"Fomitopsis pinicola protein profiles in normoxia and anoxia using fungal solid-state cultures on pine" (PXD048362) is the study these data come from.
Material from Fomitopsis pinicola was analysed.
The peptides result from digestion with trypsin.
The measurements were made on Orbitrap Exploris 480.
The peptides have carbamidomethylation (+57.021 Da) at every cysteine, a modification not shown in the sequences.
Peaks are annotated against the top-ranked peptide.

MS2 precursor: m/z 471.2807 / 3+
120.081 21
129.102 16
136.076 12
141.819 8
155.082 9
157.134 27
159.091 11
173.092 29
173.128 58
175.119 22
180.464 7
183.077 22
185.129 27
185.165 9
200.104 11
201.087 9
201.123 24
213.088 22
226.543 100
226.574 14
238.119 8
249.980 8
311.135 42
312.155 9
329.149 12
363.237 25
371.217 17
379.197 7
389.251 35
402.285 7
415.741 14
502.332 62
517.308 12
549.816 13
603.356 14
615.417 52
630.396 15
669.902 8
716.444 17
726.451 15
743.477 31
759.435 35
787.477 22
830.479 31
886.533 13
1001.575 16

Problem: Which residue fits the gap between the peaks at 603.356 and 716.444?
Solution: For a gap of 113.088, the match is leucine or isoleucine (L/I), with residue mass 113.084.

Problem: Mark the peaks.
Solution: y_1-H2O+ (129.102) | a_2+ (173.128) | b_2+ (201.123) | y_3+ (402.285) | y_10++ (549.816) | y_5+ (603.356) | y_6+ (716.444) | y_7+ (787.477) | y_9+ (1001.575)

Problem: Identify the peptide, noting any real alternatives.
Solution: TVIPDVAINSVRK (0.99)